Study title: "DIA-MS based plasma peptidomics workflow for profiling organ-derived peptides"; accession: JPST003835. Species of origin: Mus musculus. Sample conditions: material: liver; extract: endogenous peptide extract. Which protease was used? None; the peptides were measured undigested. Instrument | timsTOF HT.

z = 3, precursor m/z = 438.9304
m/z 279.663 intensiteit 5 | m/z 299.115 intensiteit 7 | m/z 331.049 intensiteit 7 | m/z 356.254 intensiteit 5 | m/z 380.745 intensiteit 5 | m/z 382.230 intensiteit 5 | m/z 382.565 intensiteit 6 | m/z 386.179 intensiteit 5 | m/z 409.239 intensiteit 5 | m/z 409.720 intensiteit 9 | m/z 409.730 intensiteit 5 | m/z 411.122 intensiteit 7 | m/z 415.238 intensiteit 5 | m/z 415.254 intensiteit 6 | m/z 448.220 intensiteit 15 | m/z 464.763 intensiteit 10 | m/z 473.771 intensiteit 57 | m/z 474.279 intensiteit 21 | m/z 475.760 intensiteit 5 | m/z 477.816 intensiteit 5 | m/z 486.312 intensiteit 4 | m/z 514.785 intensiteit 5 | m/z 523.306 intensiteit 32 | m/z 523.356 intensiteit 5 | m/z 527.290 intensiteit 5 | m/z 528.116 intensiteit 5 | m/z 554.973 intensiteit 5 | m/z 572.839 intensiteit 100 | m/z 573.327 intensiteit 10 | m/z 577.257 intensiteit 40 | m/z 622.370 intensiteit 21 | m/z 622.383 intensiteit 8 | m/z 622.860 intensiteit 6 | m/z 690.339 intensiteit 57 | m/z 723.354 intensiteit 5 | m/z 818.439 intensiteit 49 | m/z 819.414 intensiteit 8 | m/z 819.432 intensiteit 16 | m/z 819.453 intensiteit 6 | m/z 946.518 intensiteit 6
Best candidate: AVVVKKIETRDG - 0.99
Formula: C57H103N17O18 | Bonds covered: 8 of 11 | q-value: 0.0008 | Precursor neutral mass: 1313.769 Da | Stretches of unproven order: T9-G12
Labelled peaks: 382.230 y(10)+++, 382.565 y(10)+++ isotope, 409.720 y(7)++, 448.220 y(4), 464.763 y(8)-H2O++, 473.771 y(8)++, 514.785 y(9)-NH3++, 523.306 y(9)++, 572.839 y(10)++, 577.257 y(5), 622.370 y(11)++, 690.339 y(6), 818.439 y(7), 946.518 y(8)